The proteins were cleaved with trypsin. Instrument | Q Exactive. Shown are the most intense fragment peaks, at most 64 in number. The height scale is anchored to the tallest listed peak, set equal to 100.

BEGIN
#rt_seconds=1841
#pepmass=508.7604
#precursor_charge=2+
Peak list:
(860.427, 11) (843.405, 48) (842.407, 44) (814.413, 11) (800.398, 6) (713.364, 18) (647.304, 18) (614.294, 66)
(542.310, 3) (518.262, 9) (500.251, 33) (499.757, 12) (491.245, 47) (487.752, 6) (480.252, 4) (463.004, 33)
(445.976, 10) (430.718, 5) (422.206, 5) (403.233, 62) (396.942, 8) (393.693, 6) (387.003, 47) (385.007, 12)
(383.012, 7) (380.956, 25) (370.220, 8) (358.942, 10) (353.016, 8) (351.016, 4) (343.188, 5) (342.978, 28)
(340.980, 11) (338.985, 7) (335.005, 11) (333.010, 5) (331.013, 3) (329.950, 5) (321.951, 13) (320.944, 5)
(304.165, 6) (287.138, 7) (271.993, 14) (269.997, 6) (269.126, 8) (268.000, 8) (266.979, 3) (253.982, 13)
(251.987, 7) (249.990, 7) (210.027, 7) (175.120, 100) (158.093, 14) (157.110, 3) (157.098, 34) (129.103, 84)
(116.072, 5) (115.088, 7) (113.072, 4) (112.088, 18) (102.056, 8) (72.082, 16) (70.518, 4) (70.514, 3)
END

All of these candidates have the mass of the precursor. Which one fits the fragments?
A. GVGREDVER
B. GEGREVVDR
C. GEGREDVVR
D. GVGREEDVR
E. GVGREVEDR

A, which is GVGREDVER. Count the b and y ions that match: 13 for A, 3 for B, 3 for C, 9 for D and 9 for E.

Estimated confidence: 99%
Annotated peaks: 175.120 is y1, 129.103 is a2, 614.294 is b6, 403.233 is y3, 843.405 is y7-17, 842.407 is b8, 157.098 is b2, 500.251 is precursor-17^2+, 713.364 is b7, 647.304 is y5, 112.088 is immonium R-17, 72.082 is immonium V, 158.093 is y1-17, 499.757 is precursor-18^2+, 814.413 is a8, 860.427 is y7, 518.262 is y4, 370.220 is b4, 102.056 is immonium E, 287.138 is y2-17, 304.165 is y2, 393.693 is y6-17^2+, 430.718 is y7^2+, 422.206 is y7-17^2+, 480.252 is y8^2+, 157.110 is y1-18